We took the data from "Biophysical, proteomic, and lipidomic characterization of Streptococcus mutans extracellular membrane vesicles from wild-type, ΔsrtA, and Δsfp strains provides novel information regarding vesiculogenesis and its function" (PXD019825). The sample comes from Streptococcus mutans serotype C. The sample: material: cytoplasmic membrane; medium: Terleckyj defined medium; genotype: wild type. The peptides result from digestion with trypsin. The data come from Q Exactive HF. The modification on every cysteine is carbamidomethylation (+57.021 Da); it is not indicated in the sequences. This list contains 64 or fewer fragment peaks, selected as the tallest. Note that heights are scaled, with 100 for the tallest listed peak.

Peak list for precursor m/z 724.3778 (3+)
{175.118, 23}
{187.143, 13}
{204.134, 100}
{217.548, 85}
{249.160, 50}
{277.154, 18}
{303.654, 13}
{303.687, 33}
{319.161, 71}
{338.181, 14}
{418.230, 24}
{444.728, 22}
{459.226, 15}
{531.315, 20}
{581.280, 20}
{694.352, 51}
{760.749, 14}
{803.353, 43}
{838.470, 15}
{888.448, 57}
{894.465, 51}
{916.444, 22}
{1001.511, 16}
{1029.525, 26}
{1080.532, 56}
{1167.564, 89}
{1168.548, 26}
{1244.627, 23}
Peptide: KFGKGSNATISGESLNLEYR
Reliability: 90%
Elemental formula: C94H151N27O32 | Calculated monoisotopic mass: 2170.1018 Da | Bond coverage: 6 of 19 | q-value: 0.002 | Organism: Streptococcus mutans | Observed mass: 2170.112 Da
Fragment ions: 175.118 is y1, 338.181 is y2, 694.352 is y5, 894.465 is y7, 1080.532 is y9, 1167.564 is y10